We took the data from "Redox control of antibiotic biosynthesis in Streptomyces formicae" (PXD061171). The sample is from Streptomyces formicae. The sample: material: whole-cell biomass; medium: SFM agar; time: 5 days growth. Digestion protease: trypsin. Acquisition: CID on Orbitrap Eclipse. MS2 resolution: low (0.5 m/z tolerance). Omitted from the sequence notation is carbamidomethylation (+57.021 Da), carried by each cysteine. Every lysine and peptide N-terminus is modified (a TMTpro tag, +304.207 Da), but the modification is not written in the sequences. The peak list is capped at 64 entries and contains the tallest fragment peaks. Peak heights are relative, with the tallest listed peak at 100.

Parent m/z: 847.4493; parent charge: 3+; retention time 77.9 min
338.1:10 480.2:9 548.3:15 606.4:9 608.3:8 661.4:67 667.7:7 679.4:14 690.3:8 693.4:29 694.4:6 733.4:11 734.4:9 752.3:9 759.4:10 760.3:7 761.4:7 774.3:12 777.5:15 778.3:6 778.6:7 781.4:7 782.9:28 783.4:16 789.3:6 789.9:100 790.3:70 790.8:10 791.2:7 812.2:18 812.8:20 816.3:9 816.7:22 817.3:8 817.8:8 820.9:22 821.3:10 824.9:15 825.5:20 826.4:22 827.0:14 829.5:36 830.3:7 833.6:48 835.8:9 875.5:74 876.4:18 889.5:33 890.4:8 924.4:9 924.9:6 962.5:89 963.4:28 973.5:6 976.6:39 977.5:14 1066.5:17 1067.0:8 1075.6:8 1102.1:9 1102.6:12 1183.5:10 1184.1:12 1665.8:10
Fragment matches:
* 338.1 = y2
* 480.2 = y4
* 606.4 = b3
* 608.3 = y5
* 661.4 = y6-18
* 679.4 = y6
* 693.4 = b4
* 694.4 = b4 iso1
* 733.4 = b11(2+)
* 761.4 = y7-17
* 774.3 = y14-17(2+) or y14-18(2+)
* 782.9 = y14(2+)
* 789.9 = b12(2+)
* 826.4 = y15(2+)
* 833.6 = b13(2+)
* 875.5 = y8
* 876.4 = y8 iso1
* 889.5 = b6
* 890.4 = b6 iso1
* 924.4 = y17(2+)
* 962.5 = y9
* 963.4 = y9 iso1
* 976.6 = b7
* 977.5 = b7 iso1
* 1066.5 = b18(2+)
* 1075.6 = y10
* 1102.6 = b19(2+)
* 1184.1 = b20(2+)
* 1665.8 = b13
Possible peptides: {"TSLSPVSPYDNLSPVAQAAYR": 0.99}
PTMs: only the fixed ones | Molecular formula: C107[13C]7H179N27[15N]2O36 | Calculated monoisotopic mass: 2539.3243 Da | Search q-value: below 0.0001 | Protein match: Gamma-glutamyl phosphate reductase (proA, A0A291Q8B3) | Protein positions: 2-22 | Taxon: Streptomyces formicae | Precursor neutral mass: 2539.326 Da | Residues the ladder does not order: T1-L3, P5-V6, P8-N11, P14-V15